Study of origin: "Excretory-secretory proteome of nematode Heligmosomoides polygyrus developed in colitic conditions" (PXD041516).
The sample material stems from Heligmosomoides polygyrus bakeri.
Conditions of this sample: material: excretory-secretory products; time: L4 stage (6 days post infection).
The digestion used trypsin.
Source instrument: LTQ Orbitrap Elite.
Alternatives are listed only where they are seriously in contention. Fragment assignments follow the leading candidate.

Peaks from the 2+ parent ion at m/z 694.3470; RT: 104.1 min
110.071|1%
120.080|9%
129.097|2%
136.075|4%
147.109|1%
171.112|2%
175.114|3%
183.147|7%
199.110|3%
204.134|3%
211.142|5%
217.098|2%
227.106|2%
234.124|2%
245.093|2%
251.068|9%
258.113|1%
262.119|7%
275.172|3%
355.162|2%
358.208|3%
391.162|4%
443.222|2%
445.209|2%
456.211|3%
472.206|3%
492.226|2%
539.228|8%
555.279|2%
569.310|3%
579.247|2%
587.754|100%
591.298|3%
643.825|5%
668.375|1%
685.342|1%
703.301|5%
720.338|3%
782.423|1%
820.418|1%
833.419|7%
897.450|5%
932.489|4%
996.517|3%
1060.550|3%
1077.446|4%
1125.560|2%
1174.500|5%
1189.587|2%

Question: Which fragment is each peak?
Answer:
171.112: a2
199.110: b2
456.211: b4
492.226: y4
555.279: b5
591.298: y5
643.825: y11++
685.342: precursor-H2O++
720.338: y6
833.419: y7
932.489: y8
1060.550: y9
1189.587: y10

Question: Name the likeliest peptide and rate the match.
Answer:
#1 TPEQVLEVAMDR (99%)

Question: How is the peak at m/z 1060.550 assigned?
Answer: The ion observed at m/z 1060.550 is y9. It represents the last 9 residues (QVLEVAMDR), charge 1+.

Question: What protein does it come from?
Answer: Transaldolase (HPBE_LOCUS9806, A0A183FQ32), residues 66 to 77.